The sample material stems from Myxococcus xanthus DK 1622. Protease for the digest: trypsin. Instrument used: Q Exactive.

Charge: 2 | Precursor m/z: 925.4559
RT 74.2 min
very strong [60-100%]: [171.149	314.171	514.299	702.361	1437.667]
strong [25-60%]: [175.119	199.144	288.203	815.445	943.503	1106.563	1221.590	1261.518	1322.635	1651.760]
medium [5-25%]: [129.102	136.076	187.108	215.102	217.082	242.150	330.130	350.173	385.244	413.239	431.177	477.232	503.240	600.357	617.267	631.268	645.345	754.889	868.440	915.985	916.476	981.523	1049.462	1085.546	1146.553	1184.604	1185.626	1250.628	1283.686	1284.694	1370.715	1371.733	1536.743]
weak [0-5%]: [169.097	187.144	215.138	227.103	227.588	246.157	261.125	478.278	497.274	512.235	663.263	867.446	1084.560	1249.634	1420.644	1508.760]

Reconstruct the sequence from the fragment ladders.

Given a precursor m/z of 925.4559 and a charge of 2+, the neutral mass equals 1848.897 Da.

y ions read from the C-terminal end; the starting point is water plus a proton (19.018):
y1 175.119: +156.101 = R
y2 288.203: +113.084 = L/I
y4 514.299: +226.096 = a gap that may be E + P (this step gives no order)
y5 645.345: +131.046 = M
y6 702.361: +57.016 = G
y7 815.445: +113.084 = L/I
y8 943.503: +128.058 = Q
y9 1106.563: +163.060 = Y
y10 1221.590: +115.027 = D
y11 1322.635: +101.045 = T
y12 1437.667: +115.032 = D
y13 1536.743: +99.076 = V
y14 1651.760: +115.017 = D
MH+ minus the last y ion: 198.14 = a gap consistent with V + V

Here is the b series, read from the N-terminus and starting from a proton (1.007):
b2 199.144: +198.137 = a gap consistent with V + V
b3 314.171: +115.027 = D
b4 413.239: +99.068 = V

Sequence with mass gaps: <gap 198.137>DVDTDYQLGM<gap 226.096>LR. Any L could be I.

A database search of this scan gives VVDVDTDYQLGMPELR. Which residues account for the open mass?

- VV: calculated 198.137, observed 198.137
- PE: calculated 226.095, observed 226.096
Total: 1848.893 Da calculated, 1848.897 Da from the precursor.

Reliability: firm, 99%
Interpreted peaks:
y4: 514.30
b3: 314.17
y6: 702.36
y12: 1437.67
a2: 171.15
y7: 815.45
y9: 1106.56
y11: 1322.64
b2: 199.14
y1: 175.12
y14: 1651.76
y8: 943.50
y10: 1221.59
y2: 288.20
internal-VD-CO: 187.11
immonium Y: 136.08
internal-VD: 215.10
y5: 645.35
y13: 1536.74
a4: 385.24
internal-DVD: 330.13
b4: 413.24
internal-QL: 242.15
internal-DT: 217.08
internal-DVDT: 431.18
internal-PE: 227.10
y4-NH3: 497.27
y12-NH3: 1420.64